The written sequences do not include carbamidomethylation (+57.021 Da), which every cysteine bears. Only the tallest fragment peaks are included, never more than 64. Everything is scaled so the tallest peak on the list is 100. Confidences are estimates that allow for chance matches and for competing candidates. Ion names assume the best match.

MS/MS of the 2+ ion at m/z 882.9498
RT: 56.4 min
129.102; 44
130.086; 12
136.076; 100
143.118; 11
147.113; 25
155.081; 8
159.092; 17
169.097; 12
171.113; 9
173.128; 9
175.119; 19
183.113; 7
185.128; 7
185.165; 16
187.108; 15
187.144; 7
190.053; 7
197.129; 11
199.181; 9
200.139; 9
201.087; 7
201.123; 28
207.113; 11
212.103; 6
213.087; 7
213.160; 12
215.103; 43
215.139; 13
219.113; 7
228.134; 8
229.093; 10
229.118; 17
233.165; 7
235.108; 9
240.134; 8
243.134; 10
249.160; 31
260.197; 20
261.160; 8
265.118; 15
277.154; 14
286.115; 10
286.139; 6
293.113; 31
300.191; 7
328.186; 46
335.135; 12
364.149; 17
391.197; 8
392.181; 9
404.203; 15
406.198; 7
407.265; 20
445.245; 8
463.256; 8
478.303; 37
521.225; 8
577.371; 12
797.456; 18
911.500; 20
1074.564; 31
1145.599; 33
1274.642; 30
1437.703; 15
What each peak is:
mz,ion
147.113,y1 +K
260.197,y2 +L
407.265,y3 +F
478.303,y4 +A
577.371,y5 +V
797.456,y7 +GY
911.500,y8 +N
1074.564,y9 +Y
1145.599,y10 +A
1274.642,y11 +E
1437.703,y12 +Y
215.103,b2 +VD
328.186,b3 +L
129.102,y1-H2O
130.086,y1-NH3
187.108,a2
300.191,a3
143.118,int. VA-CO
171.113,int. VA
201.087,int. EA
201.123,int. DL-CO
207.113,int. AY-CO
219.113,int. AF
229.118,int. DL
233.165,int. FL-CO
235.108,int. AY
249.160,int. LY-CO
261.160,int. FL
265.118,int. YE-CO
277.154,int. LY
293.113,int. YE
335.135,int. YNG
364.149,int. YEA
391.197,int. GYVA
392.181,int. DLY
406.198,int. LYE
521.225,int. DLYE
136.076,immonium Y
Ranked matches: {"VDLYEAYNGYVAFLK": 0.99}
Elemental formula: C85H121N17O24
Matched intensity: 75%
Bond coverage: 12 of 14
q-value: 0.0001

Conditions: This sample is of Roseburia intestinalis L1-82 origin. Digested with trypsin. For these measurements the instrument was Q Exactive and fragmentation was done by HCD.